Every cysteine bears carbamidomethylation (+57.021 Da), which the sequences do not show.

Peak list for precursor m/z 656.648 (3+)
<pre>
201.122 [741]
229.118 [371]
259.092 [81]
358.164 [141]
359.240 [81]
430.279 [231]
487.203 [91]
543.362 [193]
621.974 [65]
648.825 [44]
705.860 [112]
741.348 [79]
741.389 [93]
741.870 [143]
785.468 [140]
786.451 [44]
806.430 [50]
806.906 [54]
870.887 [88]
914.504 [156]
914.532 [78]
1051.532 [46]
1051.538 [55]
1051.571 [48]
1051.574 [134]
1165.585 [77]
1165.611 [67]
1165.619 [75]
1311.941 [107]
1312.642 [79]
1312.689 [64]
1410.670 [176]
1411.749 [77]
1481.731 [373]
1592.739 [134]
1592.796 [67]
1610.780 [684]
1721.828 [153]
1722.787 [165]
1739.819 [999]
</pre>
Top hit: DLEEANMNHENQLAALR (0.99)
Modifications: none | Calculated monoisotopic mass: 1966.9167 Da | Matched intensity: 78% | Cleavages seen: 12 of 16 | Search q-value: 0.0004 | Measured neutral mass: 1966.922 Da
Fragment matches:
| m/z | ion |
|---|---|
| 201.122 | a2 |
| 229.118 | b2 |
| 259.092 | int(EE) |
| 358.164 | b3 |
| 359.240 | y3 |
| 430.279 | y4 |
| 487.203 | b4 |
| 543.362 | y5 |
| 648.825 | y11++ |
| 705.860 | y12++ |
| 785.468 | y7 |
| 914.504 | y8 |
| 1051.571 | y9 |
| 1165.611 | y10 |
| 1410.670 | y12 |
| 1481.731 | y13 |
| 1592.739 | y14-H2O |
| 1610.780 | y14 |
| 1721.828 | y15-H2O |
| 1722.787 | y15-NH3 |
| 1739.819 | y15 |

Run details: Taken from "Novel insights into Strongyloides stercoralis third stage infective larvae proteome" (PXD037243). The sample is from Strongyloides stercoralis. 10,000 iL3 lysed in RapiGest/TEAB with sonication; reduced (TCEP), alkylated (iodoacetamide), trypsin-digested, C18 cleanup. Micro-LC (Halo C18) and nano-LC (PepMap C18) with TripleTOF 5600+ DDA; searched with ProteinPilot/Mascot against S. stercoralis UniProt. Sample details: material: infective third-stage larvae (iL3); time: 3 days agar plate culture; extract: RapiGest SF in TEAB lysate, tryptic digest. Digestion enzyme: trypsin. The spectra were recorded on TripleTOF 5600.